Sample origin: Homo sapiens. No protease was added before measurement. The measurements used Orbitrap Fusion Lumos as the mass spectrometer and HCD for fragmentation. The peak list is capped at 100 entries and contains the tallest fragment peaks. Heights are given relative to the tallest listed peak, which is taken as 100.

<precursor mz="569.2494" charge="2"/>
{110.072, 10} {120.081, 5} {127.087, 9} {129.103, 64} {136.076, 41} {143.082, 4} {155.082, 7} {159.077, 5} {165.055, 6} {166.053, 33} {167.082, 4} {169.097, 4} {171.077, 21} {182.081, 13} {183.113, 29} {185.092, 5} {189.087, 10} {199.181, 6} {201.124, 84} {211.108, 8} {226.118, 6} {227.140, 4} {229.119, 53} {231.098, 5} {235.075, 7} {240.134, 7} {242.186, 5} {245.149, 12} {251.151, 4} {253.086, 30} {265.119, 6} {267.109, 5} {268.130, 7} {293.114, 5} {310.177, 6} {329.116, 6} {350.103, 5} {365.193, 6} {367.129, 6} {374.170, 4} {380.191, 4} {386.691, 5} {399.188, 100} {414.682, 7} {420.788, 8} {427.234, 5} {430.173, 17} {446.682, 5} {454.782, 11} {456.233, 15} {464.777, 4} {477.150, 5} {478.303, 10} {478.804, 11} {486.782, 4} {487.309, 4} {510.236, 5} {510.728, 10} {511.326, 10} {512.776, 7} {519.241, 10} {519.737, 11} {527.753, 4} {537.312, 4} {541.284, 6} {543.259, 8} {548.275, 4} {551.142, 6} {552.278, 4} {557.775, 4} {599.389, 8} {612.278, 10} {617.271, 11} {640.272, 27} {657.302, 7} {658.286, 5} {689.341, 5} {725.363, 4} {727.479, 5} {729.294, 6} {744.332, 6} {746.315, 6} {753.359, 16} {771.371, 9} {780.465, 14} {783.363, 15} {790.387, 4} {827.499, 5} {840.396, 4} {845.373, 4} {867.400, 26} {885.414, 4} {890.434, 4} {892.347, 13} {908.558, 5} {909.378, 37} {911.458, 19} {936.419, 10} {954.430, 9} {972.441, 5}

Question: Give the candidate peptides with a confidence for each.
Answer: EVYEHINSM[Oxidation]
Confidence in the match: 99%

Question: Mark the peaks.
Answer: a2 at 201.124, b2 at 229.119, Y immonium at 136.076, y7 at 909.378, y1 at 166.053, y2 at 253.086, b5-H2O at 640.272, b7-H2O at 867.400, int. YEH at 430.173, b6-H2O at 753.359, y7-NH3 at 892.347, y5 at 617.271, H immonium at 110.072, y2-CH4SO at 189.087, b6 at 771.371, b8-H2O at 954.430, b2-H2O at 211.108, int. YEHI at 543.259, y2-H2O at 235.075, int. HIN at 365.193, y6-NH3 at 729.294, y6 at 746.315, y3 at 367.129, y7-NH3²⁺ at 446.682, y3-NH3 at 350.103, b8 at 972.441, b5 at 658.286, b7 at 885.414, int. EHI at 380.191, b3-H2O at 374.170

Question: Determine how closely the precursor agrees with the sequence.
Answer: From the calculated m/z, 569.2477, an error of +3.0 ppm follows.

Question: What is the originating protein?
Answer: Cytochrome P450 4X1 (CYP4X1, Q8N118), residues 179 to 187.

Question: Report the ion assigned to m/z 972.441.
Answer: The signal at m/z 972.441 is annotated b8: the first 8 residues (EVYEHINS), charge 1+.

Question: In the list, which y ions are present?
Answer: y1, y2, y3, y5, y6 and y7.